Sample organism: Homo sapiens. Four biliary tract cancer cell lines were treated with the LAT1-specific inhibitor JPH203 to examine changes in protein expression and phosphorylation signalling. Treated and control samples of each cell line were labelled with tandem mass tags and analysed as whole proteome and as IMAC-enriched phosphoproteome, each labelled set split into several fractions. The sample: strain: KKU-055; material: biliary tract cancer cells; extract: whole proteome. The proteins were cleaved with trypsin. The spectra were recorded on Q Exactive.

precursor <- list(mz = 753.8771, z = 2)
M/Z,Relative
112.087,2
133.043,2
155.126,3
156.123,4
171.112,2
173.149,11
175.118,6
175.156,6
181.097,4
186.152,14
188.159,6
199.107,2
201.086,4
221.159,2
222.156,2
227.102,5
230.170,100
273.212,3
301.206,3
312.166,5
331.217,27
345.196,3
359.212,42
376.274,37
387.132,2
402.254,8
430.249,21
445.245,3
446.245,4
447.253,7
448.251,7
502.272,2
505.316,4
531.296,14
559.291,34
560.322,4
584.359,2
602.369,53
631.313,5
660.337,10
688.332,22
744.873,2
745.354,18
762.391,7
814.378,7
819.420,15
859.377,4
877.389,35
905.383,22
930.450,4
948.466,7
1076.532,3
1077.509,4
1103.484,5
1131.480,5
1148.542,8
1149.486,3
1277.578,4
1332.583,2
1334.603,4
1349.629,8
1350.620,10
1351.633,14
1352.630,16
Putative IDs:
- (tmt)-EAEEGC(cam)PEK(tmt): 99%
Formula: C57[13C]8H105N13[15N]2O23S
Theoretical neutral mass: 1505.7438 Da
Error: -2.7 ppm
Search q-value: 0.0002
Protein match: 17S U2 SnRNP complex component HTATSF1 (HTATSF1, O43719)
Taxon: Homo sapiens
Neutral mass: 1505.740 Da
Fragment assignments: imm C(cam) at 133.043, internal-PE-CO at 199.107, internal-AE at 201.086, internal-PE at 227.102, cleaved tag at 230.170, a1 at 331.217, b1 at 359.212, y1 at 376.274, internal-C(cam)PE at 387.132, a2 at 402.254, b2 at 430.249, y2 at 505.316, a3 at 531.296, b3 at 559.291, y3-H2O at 584.359, y3 at 602.369, a4 at 660.337, b4 at 688.332, precursor-H2O(2+) at 744.873, b5 at 745.354, y5 at 819.420, a6 at 877.389, b6 at 905.383, y6-H2O at 930.450, y6 at 948.466, y7 at 1077.509, a8 at 1103.484, b8 at 1131.480, y8 at 1148.542